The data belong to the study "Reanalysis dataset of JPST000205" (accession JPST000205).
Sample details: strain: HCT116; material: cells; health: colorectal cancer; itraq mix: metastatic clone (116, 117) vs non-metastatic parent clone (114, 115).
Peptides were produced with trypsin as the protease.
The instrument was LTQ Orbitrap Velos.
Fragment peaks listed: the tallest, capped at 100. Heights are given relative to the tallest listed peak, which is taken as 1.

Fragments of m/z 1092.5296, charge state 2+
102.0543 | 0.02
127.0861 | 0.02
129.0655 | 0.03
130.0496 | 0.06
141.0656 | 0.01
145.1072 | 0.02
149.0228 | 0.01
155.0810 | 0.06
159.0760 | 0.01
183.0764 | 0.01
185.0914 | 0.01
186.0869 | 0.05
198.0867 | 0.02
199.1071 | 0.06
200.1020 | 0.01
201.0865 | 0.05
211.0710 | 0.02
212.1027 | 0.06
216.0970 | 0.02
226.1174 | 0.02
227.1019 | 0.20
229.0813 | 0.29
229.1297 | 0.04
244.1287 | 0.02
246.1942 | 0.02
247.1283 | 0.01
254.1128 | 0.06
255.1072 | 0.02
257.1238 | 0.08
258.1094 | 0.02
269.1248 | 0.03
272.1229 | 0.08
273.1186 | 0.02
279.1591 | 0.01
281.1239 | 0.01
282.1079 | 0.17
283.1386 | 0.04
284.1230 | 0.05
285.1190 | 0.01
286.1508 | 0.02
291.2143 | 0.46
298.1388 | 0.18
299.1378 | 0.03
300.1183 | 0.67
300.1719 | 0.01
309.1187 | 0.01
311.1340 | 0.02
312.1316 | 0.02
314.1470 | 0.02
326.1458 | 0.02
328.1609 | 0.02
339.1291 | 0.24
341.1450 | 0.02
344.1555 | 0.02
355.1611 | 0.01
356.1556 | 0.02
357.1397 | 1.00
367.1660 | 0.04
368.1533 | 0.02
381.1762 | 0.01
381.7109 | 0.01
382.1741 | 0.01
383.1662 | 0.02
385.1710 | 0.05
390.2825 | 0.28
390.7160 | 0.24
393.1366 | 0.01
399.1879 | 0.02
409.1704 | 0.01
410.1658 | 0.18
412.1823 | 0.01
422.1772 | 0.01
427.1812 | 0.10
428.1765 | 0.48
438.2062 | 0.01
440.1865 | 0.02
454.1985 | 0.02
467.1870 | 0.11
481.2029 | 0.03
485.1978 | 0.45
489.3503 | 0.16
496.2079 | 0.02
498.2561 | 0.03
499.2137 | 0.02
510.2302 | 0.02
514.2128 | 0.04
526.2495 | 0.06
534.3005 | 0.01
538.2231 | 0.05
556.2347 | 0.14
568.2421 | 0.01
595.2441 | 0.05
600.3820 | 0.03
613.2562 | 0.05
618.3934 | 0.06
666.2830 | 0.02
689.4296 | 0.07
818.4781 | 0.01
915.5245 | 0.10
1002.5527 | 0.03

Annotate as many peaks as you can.
291.2143: y1, 390.2825: y2, 489.3503: y3, 618.3934: y4, 689.4296: y5, 818.4781: y6, 915.5245: y7, 1002.5527: y8, 229.0813: b2, 300.1183: b3, 357.1397: b4, 428.1765: b5, 485.1978: b6, 556.2347: b7, 613.2562: b8, 600.3820: y4-H2O, 211.0710: b2-H2O, 282.1079: b3-H2O, 339.1291: b4-H2O, 410.1658: b5-H2O, 467.1870: b6-H2O, 538.2231: b7-H2O, 595.2441: b8-H2O, 666.2830: b9-H2O, 201.0865: a2, 272.1229: a3, 127.0861: internal GP-CO, 129.0655: internal AG, 141.0656: internal AS-H2O, 155.0810: internal GP, 159.0760: internal AS, 185.0914: internal SP, 186.0869: internal GAG, 198.0867: internal GAS-H2O, 199.1071: internal PE-CO, 200.1020: internal AGA, 212.1027: internal GGP, 216.0970: internal GAS, 227.1019: internal PE, 257.1238: internal AGAG, 258.1094: internal EAG, 273.1186: internal GASG, 284.1230: internal GPE, 298.1388: internal PEA, 341.1450: internal GGPE, 355.1611: internal GPEA, 385.1710: internal PEAS, 427.1812: internal PEAE, 526.2495: internal PEAEV, 102.0543: imm(E), 145.1072: whole tag

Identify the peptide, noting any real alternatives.
[Acetyl]-GEAGAGAGASGGPEASPEAEVVK[iTRAQ4plex] (prob. 0.99)